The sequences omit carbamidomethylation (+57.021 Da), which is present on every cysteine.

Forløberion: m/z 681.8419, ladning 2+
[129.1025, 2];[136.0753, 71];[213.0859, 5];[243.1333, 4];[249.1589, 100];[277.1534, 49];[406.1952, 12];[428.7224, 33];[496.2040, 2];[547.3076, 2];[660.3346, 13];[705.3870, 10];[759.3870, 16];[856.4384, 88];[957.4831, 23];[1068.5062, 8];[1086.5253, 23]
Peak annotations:
547.3076	y5
759.3870	y7
856.4384	y8
428.7224	y8²⁺
957.4831	y9
1086.5253	y10
277.1534	b2
406.1952	b3
129.1025	y1-H2O
1068.5062	y10-H2O
249.1589	a2
213.0859	int PD
243.1333	int LE
496.2040	int PPDAD
136.0753	immonium Y
First choice: YLETPPDADTLK
Assignment confidence: 90%
Modifications: none
Monoisotopic mass: 1361.6715 Da
Precursor mass error: -1.6 ppm
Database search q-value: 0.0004
Source protein: Arsenate reductase (yfgD, Q88MC8)
Protein's organism: Pseudomonas putida
Measured neutral mass: 1361.669 Da
Residues the ladder does not order: Y1-L2, P6-D7, A8-K12

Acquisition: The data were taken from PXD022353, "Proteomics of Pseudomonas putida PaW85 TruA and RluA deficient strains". The sample analysed here came from Pseudomonas putida KT2440. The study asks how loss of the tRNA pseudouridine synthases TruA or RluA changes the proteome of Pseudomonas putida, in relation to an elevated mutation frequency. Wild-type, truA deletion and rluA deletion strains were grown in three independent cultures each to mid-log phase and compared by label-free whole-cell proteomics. Recorded for this sample: strain: PaW85 (KT2440 isogenic); material: whole cells; genotype: truA deletion; medium: M9 glucose + casamino acids; time: mid-log phase. Peptides were generated by digestion with trypsin. The data come from LTQ Orbitrap XL.